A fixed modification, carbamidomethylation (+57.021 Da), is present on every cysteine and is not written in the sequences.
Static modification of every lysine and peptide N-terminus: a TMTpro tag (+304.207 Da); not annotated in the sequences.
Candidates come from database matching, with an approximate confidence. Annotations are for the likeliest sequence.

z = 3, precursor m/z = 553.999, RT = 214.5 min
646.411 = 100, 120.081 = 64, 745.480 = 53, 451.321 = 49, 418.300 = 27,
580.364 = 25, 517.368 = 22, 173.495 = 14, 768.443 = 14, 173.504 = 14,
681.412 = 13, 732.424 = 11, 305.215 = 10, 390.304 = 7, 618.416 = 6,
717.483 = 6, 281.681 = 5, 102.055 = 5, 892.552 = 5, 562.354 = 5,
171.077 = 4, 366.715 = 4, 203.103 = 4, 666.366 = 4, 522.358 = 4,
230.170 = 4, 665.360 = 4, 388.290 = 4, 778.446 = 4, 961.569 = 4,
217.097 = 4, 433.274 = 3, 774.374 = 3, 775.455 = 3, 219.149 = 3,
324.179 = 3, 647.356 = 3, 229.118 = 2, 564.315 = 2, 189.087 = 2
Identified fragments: b3 (646.411), imm. F (120.081), b4 (745.480), y1 (451.321), b1 (418.300), y2 (580.364), b2 (517.368), y4 (768.443), y3 (681.412), whole tag (305.215), a1 (390.304), a3 (618.416), a4 (717.483), y2-H2O²⁺ (281.681), imm. E (102.055), b5 (892.552), y2-H2O (562.354), int ST-H2O (171.077), b6-H2O (961.569), int VE (229.118), int ST (189.087)
Proposed peptide: LVEVFSTEK (0.99)
PTMs: only the fixed ones
Chemical formula: C64[13C]14H128N12[15N]4O22
Share of listed intensity explained: 82%
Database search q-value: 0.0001
From protein: Calpain-6 (Capn6, O35646)
Species: Mus musculus

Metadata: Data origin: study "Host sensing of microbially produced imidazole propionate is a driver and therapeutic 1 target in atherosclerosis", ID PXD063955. The analysed material came from Mus musculus. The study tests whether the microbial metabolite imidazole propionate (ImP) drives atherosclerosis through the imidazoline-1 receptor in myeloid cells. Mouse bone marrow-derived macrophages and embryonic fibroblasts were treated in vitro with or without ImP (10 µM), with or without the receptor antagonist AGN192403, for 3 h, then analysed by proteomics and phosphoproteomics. Peptides were produced with trypsin as the protease. Fragment spectra were generated by HCD and measured on Orbitrap Fusion.